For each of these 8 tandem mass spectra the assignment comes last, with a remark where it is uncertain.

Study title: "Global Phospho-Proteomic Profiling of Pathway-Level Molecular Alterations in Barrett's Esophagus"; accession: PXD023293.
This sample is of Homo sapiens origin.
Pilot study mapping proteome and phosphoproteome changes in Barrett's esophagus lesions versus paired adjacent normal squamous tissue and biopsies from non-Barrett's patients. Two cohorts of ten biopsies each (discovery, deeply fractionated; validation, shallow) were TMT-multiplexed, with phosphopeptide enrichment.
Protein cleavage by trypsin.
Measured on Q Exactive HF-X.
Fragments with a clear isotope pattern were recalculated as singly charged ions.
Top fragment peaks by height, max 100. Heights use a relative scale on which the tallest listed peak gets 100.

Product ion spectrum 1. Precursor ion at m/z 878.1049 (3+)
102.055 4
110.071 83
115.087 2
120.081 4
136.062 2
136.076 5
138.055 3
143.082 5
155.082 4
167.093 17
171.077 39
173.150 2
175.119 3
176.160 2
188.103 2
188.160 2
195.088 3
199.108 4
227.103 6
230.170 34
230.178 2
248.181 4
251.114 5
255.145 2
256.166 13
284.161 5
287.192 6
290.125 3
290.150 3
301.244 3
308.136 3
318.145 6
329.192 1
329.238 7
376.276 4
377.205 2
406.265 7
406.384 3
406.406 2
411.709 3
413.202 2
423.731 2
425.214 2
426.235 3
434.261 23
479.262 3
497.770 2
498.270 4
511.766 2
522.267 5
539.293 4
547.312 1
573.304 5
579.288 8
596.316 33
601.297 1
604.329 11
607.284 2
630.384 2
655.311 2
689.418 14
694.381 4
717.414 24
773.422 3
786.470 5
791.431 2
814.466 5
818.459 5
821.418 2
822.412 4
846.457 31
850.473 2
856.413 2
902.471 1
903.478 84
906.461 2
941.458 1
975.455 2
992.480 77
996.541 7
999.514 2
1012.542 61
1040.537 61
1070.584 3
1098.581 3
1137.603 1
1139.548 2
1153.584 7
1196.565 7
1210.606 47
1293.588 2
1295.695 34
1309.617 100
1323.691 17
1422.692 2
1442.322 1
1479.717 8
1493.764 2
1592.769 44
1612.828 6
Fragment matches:
- y1 +R, 175.12
- y3 +GP, 329.19
- y5 +PP[+15.9949], 539.29
- y6 +G, 596.32
- y8 +PE, 822.41
- y8(2+), 411.71
- y10 +P[+15.9949]G, 992.48
- y11 +F, 1139.55
- y12 +G, 1196.57
- y13 +P[+15.9949], 1309.62
- y13(2+), 655.31
- y14 +L, 1422.69
- y15 +G, 1479.72
- y16 +P[+15.9949], 1592.77
- b1 +[+229.1629]-G, 287.19
- b2 +F, 434.26
- b3 +P[+15.9949], 547.31
- b4 +G, 604.33
- b5 +L, 717.41
- b6 +E, 846.46
- b7 +G, 903.48
- b8 +H, 1040.54
- b9 +P[+15.9949], 1153.58
- b10 +G, 1210.61
- b11 +L, 1323.69
- b13 +P[+15.9949]G, 1493.76
- y2-17, 255.15
- y4-17, 425.21
- y5-17, 522.27
- y6-17, 579.29
- y6-17(2+), 290.15
- y10-17, 975.46
- y17-18(2+), 856.41
- b8-18(2+), 511.77
- a2, 406.27
- a5, 689.42
- a6, 818.46
- a8, 1012.54
- a11, 1295.70
- int. P[+15.9949]G-28, 143.08
- int. GP, 155.08
- int. GH-28, 167.09
- int. P[+15.9949]G, 171.08
- int. GH, 195.09
- int. PE-28, 199.11
- int. PE, 227.10
- int. HP[+15.9949], 251.11
- int. P[+15.9949]GL, 284.16
- int. GHP[+15.9949], 308.14
- int. FP[+15.9949]G, 318.15
- int. P[+15.9949]GLE, 413.20
- int. P[+15.9949]GLP[+15.9949]GF, 601.30
- int. P[+15.9949]GLEGH, 607.28
- imm. E, 102.06
- imm. H, 110.07
- imm. F, 120.08
- whole tag, 230.17
ID: [+229.1629]-GFP[+15.9949]GLEGHP[+15.9949]GLP[+15.9949]GFP[+15.9949]GPEGPP[+15.9949]GPR
Confidence in the match: 0.75
Competing matches: -

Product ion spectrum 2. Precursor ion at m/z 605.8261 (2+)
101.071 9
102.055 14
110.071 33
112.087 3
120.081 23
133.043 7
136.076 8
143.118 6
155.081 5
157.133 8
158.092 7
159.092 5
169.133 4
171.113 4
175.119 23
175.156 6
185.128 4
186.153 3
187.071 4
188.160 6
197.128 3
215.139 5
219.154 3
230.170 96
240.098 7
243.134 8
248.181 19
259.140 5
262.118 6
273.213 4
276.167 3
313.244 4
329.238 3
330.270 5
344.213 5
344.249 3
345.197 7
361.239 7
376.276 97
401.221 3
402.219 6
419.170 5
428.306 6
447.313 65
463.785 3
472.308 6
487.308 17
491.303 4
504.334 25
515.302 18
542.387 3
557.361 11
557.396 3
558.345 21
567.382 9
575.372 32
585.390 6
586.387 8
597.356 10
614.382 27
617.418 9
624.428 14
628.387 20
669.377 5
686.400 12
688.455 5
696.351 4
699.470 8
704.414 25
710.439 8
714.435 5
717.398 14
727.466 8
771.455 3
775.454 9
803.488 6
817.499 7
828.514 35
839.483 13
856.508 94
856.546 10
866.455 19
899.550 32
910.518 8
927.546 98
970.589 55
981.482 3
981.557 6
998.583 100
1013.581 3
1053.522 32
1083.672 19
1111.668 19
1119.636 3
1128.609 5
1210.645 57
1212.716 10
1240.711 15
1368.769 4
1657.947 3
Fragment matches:
- y1 +R, 175.12
- y2 +T, 276.17
- y5 +LFC[+57.0215], 696.35
- y7 +GI, 866.46
- b1 +[+229.1629]-N[+0.9840], 345.20
- b2 +G, 402.22
- b3 +I, 515.30
- b4 +L, 628.39
- b5 +F, 775.45
- y1-17, 158.09
- y2-17, 259.14
- y3-17, 419.17
- a3, 487.31
- precursor, 1210.65
- imm. R-17, 112.09
- imm. F, 120.08
- imm. C(cam), 133.04
- whole tag, 230.17
ID: [+229.1629]-N[+0.9840]GILFC[+57.0215]TR
Confidence in the match: 0.90
Competing matches: -
Formula: C50[13C]4H88N13[15N]O15S
Intensity explained: 21%
Order not shown by the fragments: none

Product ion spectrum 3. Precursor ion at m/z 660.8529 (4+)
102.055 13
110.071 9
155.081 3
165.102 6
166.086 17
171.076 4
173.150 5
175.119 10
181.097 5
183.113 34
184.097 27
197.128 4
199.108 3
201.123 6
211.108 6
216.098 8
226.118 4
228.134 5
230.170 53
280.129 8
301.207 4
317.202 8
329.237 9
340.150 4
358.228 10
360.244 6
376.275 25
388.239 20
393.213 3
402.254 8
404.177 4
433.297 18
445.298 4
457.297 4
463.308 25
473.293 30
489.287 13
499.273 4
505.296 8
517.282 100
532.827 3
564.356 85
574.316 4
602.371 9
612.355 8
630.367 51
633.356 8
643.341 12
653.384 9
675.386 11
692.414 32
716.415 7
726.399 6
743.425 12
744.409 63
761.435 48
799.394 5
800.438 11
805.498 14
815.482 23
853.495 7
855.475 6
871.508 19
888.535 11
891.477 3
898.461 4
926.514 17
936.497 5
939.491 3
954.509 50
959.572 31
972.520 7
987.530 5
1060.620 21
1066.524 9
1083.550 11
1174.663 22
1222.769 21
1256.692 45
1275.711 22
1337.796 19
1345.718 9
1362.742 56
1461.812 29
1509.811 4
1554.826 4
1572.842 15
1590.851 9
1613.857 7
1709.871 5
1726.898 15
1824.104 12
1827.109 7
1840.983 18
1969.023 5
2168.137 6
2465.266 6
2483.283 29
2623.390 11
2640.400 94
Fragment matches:
- y1 +R, 175.12
- y3(2+) +GE, 181.10
- y6 +FK[+229.1629]K[+229.1629], 1222.77
- y7 +D, 1337.80
- y11, 1840.98
- y14 +PTE, 2168.14
- b1 +[+229.1629]-A, 301.21
- b2 +T, 402.25
- b3 +A, 473.29
- b6 +PTE, 800.44
- y10-18, 1709.87
- b5-18, 653.38
- a3, 445.30
- precursor, 2640.40
- imm. E, 102.06
- whole tag, 230.17
ID: [+229.1629]-ATAPTELN[+0.9840]C[+57.0215]DDFK[+229.1629]K[+229.1629]GER
Confidence in the match: 0.30
Competing matches: [+229.1629]-ATAPTELNC[+57.0215]DDFK[+229.1629]K[+229.1629]GER selected as M+1 (confidence 0.15)

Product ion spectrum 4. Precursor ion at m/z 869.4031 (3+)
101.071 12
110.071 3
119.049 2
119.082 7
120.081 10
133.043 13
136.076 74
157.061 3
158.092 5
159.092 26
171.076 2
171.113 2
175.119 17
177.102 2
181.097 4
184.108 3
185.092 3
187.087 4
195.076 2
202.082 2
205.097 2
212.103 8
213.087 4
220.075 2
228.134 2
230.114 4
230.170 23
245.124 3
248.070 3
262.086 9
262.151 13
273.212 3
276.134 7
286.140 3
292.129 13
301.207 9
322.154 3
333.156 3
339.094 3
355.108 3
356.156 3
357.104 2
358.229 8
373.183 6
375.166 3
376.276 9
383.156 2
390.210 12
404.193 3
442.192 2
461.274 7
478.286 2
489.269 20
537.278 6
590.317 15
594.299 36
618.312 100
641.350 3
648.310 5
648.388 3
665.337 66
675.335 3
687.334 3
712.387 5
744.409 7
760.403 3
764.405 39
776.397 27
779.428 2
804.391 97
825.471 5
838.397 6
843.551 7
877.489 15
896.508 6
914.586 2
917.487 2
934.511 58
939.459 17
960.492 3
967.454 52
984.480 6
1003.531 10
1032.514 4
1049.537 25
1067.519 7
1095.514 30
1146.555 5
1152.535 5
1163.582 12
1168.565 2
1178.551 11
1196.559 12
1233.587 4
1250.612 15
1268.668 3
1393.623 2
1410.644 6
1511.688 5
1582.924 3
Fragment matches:
- y1 +R, 175.12
- y2 +S, 262.15
- y3 +Q, 390.21
- y4 +F, 537.28
- y5 +G, 594.30
- y6 +A, 665.34
- y7 +V, 764.41
- y8 +L, 877.49
- y9 +G, 934.51
- y10 +N[+0.9840], 1049.54
- y11 +N, 1163.58
- y12 +S, 1250.61
- y13 +C[+57.0215], 1410.64
- y14 +T, 1511.69
- b1 +[+229.1629]-A, 301.21
- b2 +G, 358.23
- b3 +M, 489.27
- b4 +E, 618.31
- b5 +W, 804.39
- b6 +Y, 967.45
- b7 +Q, 1095.51
- b8 +T, 1196.56
- y1-17, 158.09
- y2-17, 245.12
- y3-17, 373.18
- y6-17, 648.31
- y9-17, 917.49
- y10-17, 1032.51
- y11-17, 1146.56
- y12-17, 1233.59
- y13-17, 1393.62
- b8-18, 1178.55
- a1, 273.21
- a3, 461.27
- a4, 590.32
- a5, 776.40
- a6, 939.46
- a7, 1067.52
- a8, 1168.57
- int. GL, 171.11
- int. GF-28, 177.10
- int. SN, 202.08
- int. GF, 205.10
- int. QT-18, 212.10
- int. C[+57.0215]S-28, 220.08
- int. VAG, 228.13
- int. QT, 230.11
- int. C[+57.0215]S, 248.07
- int. TC[+57.0215], 262.09
- int. FQ, 276.13
- int. N[+0.9840]GL, 286.14
- int. YQ, 292.13
- int. GFQ, 333.16
- int. AGFQ, 404.19
- imm. Q, 101.07
- imm. F, 120.08
- imm. C(cam), 133.04
- imm. Y, 136.08
- imm. W, 159.09
- whole tag, 230.17
ID: [+229.1629]-AGMEWYQTC[+57.0215]SNN[+0.9840]GLVAGFQSR
Confidence in the match: 0.99
Competing matches: -
Formula: C109[13C]4H169N30[15N]O36S2
Intensity explained: 87%
Order not shown by the fragments: none

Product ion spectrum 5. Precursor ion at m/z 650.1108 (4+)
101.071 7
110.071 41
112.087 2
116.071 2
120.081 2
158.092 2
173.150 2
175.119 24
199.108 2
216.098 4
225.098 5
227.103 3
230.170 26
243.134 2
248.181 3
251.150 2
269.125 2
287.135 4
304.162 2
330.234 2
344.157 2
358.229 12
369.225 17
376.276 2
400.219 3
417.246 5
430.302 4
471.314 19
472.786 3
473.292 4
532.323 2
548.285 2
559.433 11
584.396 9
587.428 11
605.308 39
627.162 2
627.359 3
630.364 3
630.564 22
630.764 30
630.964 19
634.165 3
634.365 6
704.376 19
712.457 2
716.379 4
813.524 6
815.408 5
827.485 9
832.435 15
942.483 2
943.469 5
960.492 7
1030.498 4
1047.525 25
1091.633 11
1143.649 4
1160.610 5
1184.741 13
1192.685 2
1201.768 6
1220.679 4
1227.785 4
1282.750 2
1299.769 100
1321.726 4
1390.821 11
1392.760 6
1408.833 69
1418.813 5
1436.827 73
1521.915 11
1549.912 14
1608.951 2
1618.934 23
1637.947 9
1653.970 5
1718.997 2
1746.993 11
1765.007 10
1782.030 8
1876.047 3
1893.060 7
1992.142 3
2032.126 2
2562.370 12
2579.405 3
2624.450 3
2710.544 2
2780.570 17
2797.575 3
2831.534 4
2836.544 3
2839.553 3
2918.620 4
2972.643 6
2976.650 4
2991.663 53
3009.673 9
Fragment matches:
- y1 +R, 175.12
- y2 +E, 304.16
- y3 +L, 417.25
- y4 +M, 548.29
- y5 +G, 605.31
- y6 +V, 704.38
- y7 +Q, 832.44
- y8 +Q, 960.49
- y9 +S, 1047.53
- y10 +L, 1160.61
- b1 +[+229.1629]-Q, 358.23
- b2 +L, 471.31
- b3 +I, 584.40
- b4 +Q, 712.46
- b5 +D, 827.49
- b6 +K[+229.1629], 1184.74
- b7 +D, 1299.77
- b8 +H, 1436.83
- b9 +L, 1549.91
- b11 +SQ, 1765.01
- b12 +Q, 1893.06
- b13 +V, 1992.14
- y1-17, 158.09
- y2-17, 287.14
- y3-17, 400.22
- y7-17, 815.41
- y8-18, 942.48
- y8-17, 943.47
- y9-17, 1030.50
- b7-17, 1282.75
- b8-18, 1418.81
- b10-18, 1618.93
- b11-18, 1746.99
- b12-17, 1876.05
- b14-17, 2032.13
- a1, 330.23
- a8, 1408.83
- a9, 1521.92
- int. SQ, 216.10
- int. LE, 243.13
- int. HL, 251.15
- int. SQQ, 344.16
- int. DK[+229.1629], 473.29
- int. QDK[+229.1629]D, 716.38
- imm. Q, 101.07
- imm. H, 110.07
- imm. R-17, 112.09
- whole tag, 230.17
ID: [+229.1629]-QLIQDK[+229.1629]DHLSQQVGMLER selected as M+1
Confidence in the match: 0.99
Competing matches: -
Formula: C106[13C]8H192N30[15N]2O34S
Intensity explained: 64%
Order not shown by the fragments: none

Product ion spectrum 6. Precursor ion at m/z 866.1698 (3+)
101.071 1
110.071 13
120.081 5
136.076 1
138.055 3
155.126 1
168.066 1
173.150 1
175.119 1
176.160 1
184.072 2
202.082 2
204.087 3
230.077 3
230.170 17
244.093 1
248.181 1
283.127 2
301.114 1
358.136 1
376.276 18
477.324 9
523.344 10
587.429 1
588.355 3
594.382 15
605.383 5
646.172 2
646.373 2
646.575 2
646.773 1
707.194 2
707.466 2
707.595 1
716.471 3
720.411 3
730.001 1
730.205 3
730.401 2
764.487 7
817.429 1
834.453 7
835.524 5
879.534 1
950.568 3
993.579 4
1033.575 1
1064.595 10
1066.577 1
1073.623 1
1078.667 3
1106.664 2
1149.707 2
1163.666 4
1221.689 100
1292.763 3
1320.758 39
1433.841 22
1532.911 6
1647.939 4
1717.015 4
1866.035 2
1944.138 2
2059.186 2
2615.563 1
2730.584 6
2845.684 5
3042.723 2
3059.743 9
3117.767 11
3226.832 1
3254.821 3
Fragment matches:
- y1 +K[+229.1629], 376.28
- y2 +F, 523.34
- y3 +A, 594.38
- y4 +I, 707.47
- y5 +G, 764.49
- y6 +A, 835.52
- y8 +NN[+0.9840], 1064.60
- y9 +V, 1163.67
- b1 +[+229.1629]-K[+229.1629], 587.43
- b2 +E, 716.47
- b3 +Y, 879.53
- b5 +GG, 993.58
- b6 +L, 1106.66
- b7 +D, 1221.69
- b8 +V, 1320.76
- b9 +L, 1433.84
- b10 +V, 1532.91
- a6, 1078.67
- a8, 1292.76
- int. NN[+0.9840]-28, 202.08
- int. NN[+0.9840], 230.08
- int. N[+0.9840]AG, 244.09
- int. NN[+0.9840]A, 301.11
- int. NN[+0.9840]AG, 358.14
- imm. F, 120.08
- imm. Y, 136.08
- whole tag, 230.17
ID: [+229.1629]-K[+229.1629]EYGGLDVLVNN[+0.9840]AGIAFK[+229.1629]
Confidence in the match: 0.55
Competing matches: [+229.1629]-K[+229.1629]EYGGLDVLVN[+0.9840]NAGIAFK[+229.1629] (confidence 0.40)

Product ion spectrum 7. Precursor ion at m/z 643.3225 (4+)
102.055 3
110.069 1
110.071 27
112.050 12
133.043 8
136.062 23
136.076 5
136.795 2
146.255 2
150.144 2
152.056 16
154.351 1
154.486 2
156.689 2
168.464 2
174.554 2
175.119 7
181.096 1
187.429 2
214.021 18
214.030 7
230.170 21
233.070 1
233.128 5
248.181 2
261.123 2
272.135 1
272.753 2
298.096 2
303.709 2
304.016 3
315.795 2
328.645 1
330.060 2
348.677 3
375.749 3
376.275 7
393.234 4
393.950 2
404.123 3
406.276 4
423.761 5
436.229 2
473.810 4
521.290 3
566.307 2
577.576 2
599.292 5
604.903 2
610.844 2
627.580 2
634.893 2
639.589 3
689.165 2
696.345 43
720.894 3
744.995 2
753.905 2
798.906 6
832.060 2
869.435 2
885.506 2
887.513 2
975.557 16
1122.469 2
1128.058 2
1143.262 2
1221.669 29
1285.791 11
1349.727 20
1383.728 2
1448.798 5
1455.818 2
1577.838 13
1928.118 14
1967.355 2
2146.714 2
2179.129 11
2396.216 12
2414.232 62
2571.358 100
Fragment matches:
- y1 +R, 175.12
- y3 +FN, 436.23
- y4 +Y, 599.29
- y5 +P, 696.35
- y5(2+), 348.68
- y8 +EC[+57.0215]H, 1122.47
- b1 +[+229.1629]-Y, 393.23
- b2(2+) +K[+229.1629], 375.75
- b4(2+) +PV, 473.81
- b6 +C[+57.0215]N[+0.9840], 1221.67
- b7 +Q, 1349.73
- b8 +V, 1448.80
- b9 +E, 1577.84
- b10(2+) +C[+57.0215], 869.44
- y2-17, 272.14
- int. C[+57.0215]N[+0.9840]Q, 404.12
- imm. E, 102.06
- imm. H, 110.07
- imm. C(cam), 133.04
- imm. Y, 136.08
- whole tag, 230.17
ID: [+229.1629]-YK[+229.1629]PVC[+57.0215]N[+0.9840]QVEC[+57.0215]HPYFNR
Confidence in the match: 0.90
Competing matches: [+229.1629]-YK[+229.1629]PVC[+57.0215]NQ[+0.9840]VEC[+57.0215]HPYFNR (confidence 0.05)
Formula: C109[13C]8H174N28[15N]2O31S2
Intensity explained: 34%
Order not shown by the fragments: P3-V4, C5-N6, F14-N15

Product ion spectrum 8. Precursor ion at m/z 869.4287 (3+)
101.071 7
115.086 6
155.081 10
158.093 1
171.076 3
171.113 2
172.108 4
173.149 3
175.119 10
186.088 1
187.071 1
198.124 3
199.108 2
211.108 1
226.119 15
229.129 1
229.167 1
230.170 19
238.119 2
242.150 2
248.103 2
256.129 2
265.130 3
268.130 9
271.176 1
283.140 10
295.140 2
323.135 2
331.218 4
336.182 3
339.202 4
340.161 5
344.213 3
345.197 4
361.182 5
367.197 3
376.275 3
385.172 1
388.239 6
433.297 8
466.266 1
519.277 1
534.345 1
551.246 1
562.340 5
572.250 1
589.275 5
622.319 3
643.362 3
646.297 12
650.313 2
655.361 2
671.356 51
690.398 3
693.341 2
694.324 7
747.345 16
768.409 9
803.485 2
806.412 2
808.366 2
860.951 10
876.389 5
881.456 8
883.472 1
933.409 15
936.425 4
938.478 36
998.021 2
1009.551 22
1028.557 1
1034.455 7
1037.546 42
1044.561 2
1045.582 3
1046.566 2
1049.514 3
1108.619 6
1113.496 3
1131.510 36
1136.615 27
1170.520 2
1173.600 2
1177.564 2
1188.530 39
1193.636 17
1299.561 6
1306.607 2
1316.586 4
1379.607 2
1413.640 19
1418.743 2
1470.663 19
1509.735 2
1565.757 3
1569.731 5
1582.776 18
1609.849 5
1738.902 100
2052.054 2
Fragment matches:
- y1 +R, 175.12
- y3 +GE, 361.18
- y5 +PM, 589.28
- y5(2+), 295.14
- y6 +G, 646.30
- y7 +T, 747.35
- y8 +E, 876.39
- y9 +G, 933.41
- y10 +T, 1034.46
- y11 +P, 1131.51
- y12 +G, 1188.53
- y13 +Q, 1316.59
- y14 +P, 1413.64
- y15 +G, 1470.66
- y16 +V, 1569.73
- b1 +[+229.1629]-T, 331.22
- b2 +G, 388.24
- b5 +P[+15.9949]P[+15.9949]G, 671.36
- b6 +P, 768.41
- b7 +P[+15.9949], 881.46
- b8 +G, 938.48
- b9 +V, 1037.55
- b10 +V, 1136.62
- b11 +G, 1193.64
- b13 +PQ, 1418.74
- y1-17, 158.09
- y5-17, 572.25
- y11-18, 1113.50
- y12-18, 1170.52
- y13-17, 1299.56
- a5, 643.36
- a9, 1009.55
- a10, 1108.62
- int. GP, 155.08
- int. GP[+15.9949], 171.08
- int. PT-28, 171.11
- int. QG, 186.09
- int. GE, 187.07
- int. PQ-28, 198.12
- int. PT, 199.11
- int. PP[+15.9949], 211.11
- int. PQ, 226.12
- int. GPT-18, 238.12
- int. GPT, 256.13
- int. P[+15.9949]GP, 268.13
- int. GPQ, 283.14
- int. GPQG, 340.16
- int. PP[+15.9949]GV, 367.20
- int. PTGE, 385.17
- int. PP[+15.9949]GVV, 466.27
- int. P[+15.9949]P[+15.9949]GPP[+15.9949]G, 551.25
- imm. Q, 101.07
- whole tag, 230.17
ID: [+229.1629]-TGP[+15.9949]P[+15.9949]GPP[+15.9949]GVVGPQGPTGETGPMGER
Confidence in the match: 0.70
Competing matches: -